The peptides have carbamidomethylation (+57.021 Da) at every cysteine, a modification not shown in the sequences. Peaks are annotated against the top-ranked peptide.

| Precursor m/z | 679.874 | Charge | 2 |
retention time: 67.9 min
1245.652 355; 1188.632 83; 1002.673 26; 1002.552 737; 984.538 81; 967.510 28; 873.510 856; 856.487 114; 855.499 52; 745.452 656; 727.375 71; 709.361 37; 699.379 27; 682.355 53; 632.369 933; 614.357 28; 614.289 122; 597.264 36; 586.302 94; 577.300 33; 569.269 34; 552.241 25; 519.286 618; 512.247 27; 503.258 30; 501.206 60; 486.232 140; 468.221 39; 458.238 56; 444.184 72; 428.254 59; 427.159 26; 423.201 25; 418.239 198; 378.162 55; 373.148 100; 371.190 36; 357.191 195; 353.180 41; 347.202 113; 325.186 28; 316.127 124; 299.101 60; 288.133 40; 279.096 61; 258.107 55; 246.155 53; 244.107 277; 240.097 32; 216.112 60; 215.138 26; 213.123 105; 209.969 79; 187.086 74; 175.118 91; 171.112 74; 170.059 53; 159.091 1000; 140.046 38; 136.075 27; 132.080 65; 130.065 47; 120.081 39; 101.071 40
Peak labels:
  175.118 y1 +R
  246.155 y2 +A
  347.202 y3 +T
  418.239 y4 +A
  519.286 y5 +T
  632.369 y6 +L
  745.452 y7 +L
  873.510 y8 +Q
  1002.552 y9 +E
  1188.632 y10 +W
  1245.652 y11 +G
  171.112 b2 +IG
  357.191 b3 +W
  486.232 b4 +E
  614.289 b5 +Q
  727.375 b6 +L
  614.357 y6-H2O
  855.499 y8-H2O
  856.487 y8-NH3
  428.254 y8-H2O 2+
  984.538 y9-H2O
  586.302 y10-NH3 2+
  468.221 b4-H2O
  597.264 b5-NH3
  709.361 b6-H2O
  458.238 a4
  699.379 a6
  215.138 int LT
  216.112 int GW-CO
  240.097 int EQ-H2O
  244.107 int GW
  258.107 int EQ
  288.133 int WE-CO
  316.127 int WE
  353.180 int EQL-H2O
  371.190 int EQL
  373.148 int GWE
  444.184 int WEQ
  501.206 int GWEQ
  101.071 imm(Q)
  159.091 imm(W)
Best candidate: IGWEQLLTATAR
Estimated confidence: secure
Explained intensity: 88%; Cleavages seen: 11 of 11; Protein: Alpha-actinin-1-like (LOC116297027, A0A6P8HXB0); Measured neutral mass: 1357.733 Da

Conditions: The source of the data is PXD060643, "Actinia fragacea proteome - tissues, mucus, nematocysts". The biological material was derived from Actinia fragacea. Experimental condition: extract: SDT buffer protein extract, trypsin digest. The protein sample was treated with trypsin for digestion. Peptides were fragmented with HCD and the spectra were recorded on Q Exactive HF.